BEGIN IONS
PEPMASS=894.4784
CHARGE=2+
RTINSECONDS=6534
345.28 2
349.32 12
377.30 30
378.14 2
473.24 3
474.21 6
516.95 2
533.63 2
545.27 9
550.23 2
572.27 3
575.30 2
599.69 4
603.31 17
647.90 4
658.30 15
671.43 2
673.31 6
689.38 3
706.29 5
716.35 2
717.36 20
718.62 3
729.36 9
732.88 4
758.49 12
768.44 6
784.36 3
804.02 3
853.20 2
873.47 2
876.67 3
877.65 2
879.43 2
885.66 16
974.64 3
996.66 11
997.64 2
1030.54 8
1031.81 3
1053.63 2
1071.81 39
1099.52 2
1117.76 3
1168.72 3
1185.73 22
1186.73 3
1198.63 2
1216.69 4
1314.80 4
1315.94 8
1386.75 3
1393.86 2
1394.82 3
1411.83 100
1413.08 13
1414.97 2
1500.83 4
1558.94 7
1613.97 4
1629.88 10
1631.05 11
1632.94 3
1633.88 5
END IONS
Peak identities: 473.24 (y4) | 572.27 (y5) | 671.43 (y6) | 758.49 (y7) | 974.64 (y9) | 1071.81 (y10) | 1185.73 (y11) | 1314.80 (y12) | 658.30 (y12++) | 1411.83 (y13) | 377.30 (b1) | 474.21 (b2) | 603.31 (b3) | 717.36 (b4) | 1030.54 (b7) | 1117.76 (b8) | 1216.69 (b9) | 1315.94 (b10) | 1386.75 (b11) | 1500.83 (b12) | 1613.97 (b13) | 1053.63 (y10-H2O) | 1168.72 (y11-NH3) | 1393.86 (y13-H2O) | 1394.82 (y13-NH3) | 1099.52 (b8-H2O) | 1198.63 (b9-H2O) | 349.32 (a1) | 575.30 (a3) | 689.38 (a4) | 873.47 (a6) | 885.66 (p-H2O++) | 378.14 (b1 isotope) | 1186.73 (y11 isotope)
Putative IDs:
#1 [TMT6plex]-FPENPSESVVANLR (confident)
PTMs: a TMT 6/10/11-plex tag on the N-terminus; Monoisotopic mass: 1786.9417 Da; Error: +0.3 ppm; Cleavages seen: 12 of 13

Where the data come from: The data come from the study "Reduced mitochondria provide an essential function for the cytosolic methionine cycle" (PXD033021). organism=Paratrimastix pyriformis. Sample details: material: cells; tmt channels: differential centrifugation subcellular fractions (LOPIT). The digesting enzyme was trypsin. Fragmentation by CID; spectra measured on Orbitrap Fusion. Fragment masses are of low resolution, good to about 0.5 m/z.